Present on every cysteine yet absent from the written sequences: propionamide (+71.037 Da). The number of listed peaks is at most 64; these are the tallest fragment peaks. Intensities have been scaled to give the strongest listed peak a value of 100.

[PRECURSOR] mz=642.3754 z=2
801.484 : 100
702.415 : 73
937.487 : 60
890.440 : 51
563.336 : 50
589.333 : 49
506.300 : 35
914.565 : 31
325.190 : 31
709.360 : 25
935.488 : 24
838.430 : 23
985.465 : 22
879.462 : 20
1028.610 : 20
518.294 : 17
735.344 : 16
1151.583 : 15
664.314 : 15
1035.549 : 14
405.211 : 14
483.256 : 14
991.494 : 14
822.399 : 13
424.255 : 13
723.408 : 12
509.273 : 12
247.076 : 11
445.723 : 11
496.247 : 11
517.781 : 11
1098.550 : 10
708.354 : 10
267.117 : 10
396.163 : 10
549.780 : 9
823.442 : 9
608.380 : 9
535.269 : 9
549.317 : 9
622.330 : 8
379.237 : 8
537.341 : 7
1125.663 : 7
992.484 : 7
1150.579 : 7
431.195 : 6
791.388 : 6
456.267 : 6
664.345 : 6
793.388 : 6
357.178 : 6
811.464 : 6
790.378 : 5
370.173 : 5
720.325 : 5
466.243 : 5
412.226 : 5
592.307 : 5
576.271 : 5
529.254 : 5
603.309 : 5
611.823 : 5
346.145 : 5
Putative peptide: ASPNIVIALSGNK (very strong, 99%)
Formula: C56H98N16O18
Calculated mass: 1282.7245 Da
Explained intensity: 45%
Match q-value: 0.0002
Organism: Homo sapiens
Measured neutral mass: 1282.736 Da
Order not fixed by the main ion series: A1-S2, S10-K13
Assignments:
325.19 → PNI internal
370.17 → b4
405.21 → y4
424.26 → PNIV internal
483.26 → b5
506.30 → y10-NH3^2
518.29 → y5
537.34 → PNIVI internal
563.34 → y11^2
589.33 → y6
608.38 → PNIVIA internal
702.42 → y7
801.48 → y8
914.57 → y9
1028.61 → y10
1125.66 → y11

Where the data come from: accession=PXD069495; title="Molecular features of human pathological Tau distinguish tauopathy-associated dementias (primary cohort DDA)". Organism(s): Homo sapiens. The sample: material: cerebral cortex; clinical group: Alzheimer disease; extract: sarkosyl-insoluble fraction. The sample was digested using trypsin. Mass spectrometer: timsTOF Pro.